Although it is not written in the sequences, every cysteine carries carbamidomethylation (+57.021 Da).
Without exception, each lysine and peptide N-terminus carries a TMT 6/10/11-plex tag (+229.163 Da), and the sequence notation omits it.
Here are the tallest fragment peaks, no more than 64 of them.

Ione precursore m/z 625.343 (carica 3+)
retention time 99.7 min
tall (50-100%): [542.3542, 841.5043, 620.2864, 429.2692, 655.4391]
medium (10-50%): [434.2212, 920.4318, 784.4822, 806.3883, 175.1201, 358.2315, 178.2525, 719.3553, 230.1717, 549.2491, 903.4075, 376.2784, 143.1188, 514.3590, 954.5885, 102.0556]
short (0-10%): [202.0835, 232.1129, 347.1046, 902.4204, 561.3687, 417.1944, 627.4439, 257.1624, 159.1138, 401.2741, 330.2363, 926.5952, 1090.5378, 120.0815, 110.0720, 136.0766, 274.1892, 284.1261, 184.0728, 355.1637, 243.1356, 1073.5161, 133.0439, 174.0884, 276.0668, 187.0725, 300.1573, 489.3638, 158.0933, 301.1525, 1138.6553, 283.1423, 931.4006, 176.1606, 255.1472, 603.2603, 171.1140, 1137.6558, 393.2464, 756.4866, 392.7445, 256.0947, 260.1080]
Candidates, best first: {"QALIEGINSVADCVR": 0.99}
Modified residues: only the fixed ones; Elemental formula: C76[13C]4H137N22[15N]O26S; Monoisotopic mass: 1872.9930 Da; Intensity explained: 89%; Bonds covered: 14 of 14
Labelled peaks:
ion	m/z
Imm-E	102.0556
Imm-C(cam)	133.0439
internal GI-CO	143.1188
y1-NH3+	158.0933
internal GI	171.1140
internal NS-CO	174.0884
y1+	175.1201
internal NS-H2O	184.0728
internal EG	187.0725
internal NS	202.0835
whole tag	230.1717
internal CV-CO	232.1129
internal IE	243.1356
y2-NH3+	257.1624
internal CV	260.1080
y2+	274.1892
internal DC	276.0668
internal NSV-H2O	283.1423
internal IEG	300.1573
internal NSV	301.1525
a1+	330.2363
internal ADC	347.1046
b1+	358.2315
a2+	401.2741
y3-NH3+	417.1944
b2+	429.2692
y3+	434.2212
a3+	514.3590
b3+	542.3542
y4+	549.2491
y5-NH3+	603.2603
y5+	620.2864
a4+	627.4439
b4+	655.4391
y6+	719.3553
a5+	756.4866
b5+	784.4822
y7+	806.3883
b6+	841.5043
y8-H2O+	902.4204
y8-NH3+	903.4075
y8+	920.4318
a7+	926.5952
b7+	954.5885
y10-NH3+	1073.5161
y10+	1090.5378
b9-H2O+	1137.6558
b9-H2O+ 13C	1138.6553

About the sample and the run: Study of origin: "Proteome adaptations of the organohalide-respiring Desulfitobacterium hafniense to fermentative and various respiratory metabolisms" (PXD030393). Sample source (organism): Desulfitobacterium hafniense DCB-2. Sample conditions: strain: DCB-2; material: cells; extract: OFF-Gel peptide fraction; fraction: 02. The digesting enzyme was trypsin. Instrument: Orbitrap Fusion Lumos (fragmentation by HCD).